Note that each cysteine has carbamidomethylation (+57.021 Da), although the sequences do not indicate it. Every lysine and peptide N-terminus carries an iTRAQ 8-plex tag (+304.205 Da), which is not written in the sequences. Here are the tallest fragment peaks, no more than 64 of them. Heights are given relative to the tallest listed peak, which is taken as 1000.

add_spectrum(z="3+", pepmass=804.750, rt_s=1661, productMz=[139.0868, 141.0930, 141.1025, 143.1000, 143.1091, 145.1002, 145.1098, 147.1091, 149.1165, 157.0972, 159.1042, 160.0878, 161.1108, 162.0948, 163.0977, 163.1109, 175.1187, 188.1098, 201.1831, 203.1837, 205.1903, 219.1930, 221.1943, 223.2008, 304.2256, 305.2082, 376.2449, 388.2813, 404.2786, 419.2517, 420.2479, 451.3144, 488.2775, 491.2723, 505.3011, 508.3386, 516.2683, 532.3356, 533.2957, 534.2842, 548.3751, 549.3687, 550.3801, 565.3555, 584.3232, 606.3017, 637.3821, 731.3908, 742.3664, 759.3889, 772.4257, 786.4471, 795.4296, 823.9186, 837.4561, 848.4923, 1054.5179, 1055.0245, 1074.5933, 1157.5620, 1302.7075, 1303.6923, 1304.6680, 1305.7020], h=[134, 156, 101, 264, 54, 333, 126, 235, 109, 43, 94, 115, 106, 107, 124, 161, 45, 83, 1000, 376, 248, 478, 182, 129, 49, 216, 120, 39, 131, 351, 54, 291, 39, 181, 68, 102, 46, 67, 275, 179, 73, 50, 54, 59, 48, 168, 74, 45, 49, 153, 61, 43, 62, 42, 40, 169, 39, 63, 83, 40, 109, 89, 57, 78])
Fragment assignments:
305.2082,intact tag
376.2449,b1
451.3144,y1
491.2723,b2
508.3386,y2
584.3232,b5++
606.3017,b3
637.3821,y3
823.9186,b9++
837.4561,y5
Peptide call: ADDKETCFAEEGK
ID confidence: 90%
Modified residues: only the fixed ones
Calculated mass: 2411.2407 Da
Protein's organism: Homo sapiens
Neutral mass: 2411.228 Da

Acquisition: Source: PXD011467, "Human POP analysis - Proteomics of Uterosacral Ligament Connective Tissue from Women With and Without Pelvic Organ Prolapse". The sample is from Homo sapiens. Sample conditions: material: uterosacral ligament connective tissue. The enzyme used for digestion was trypsin. The peptides were measured on Q Exactive.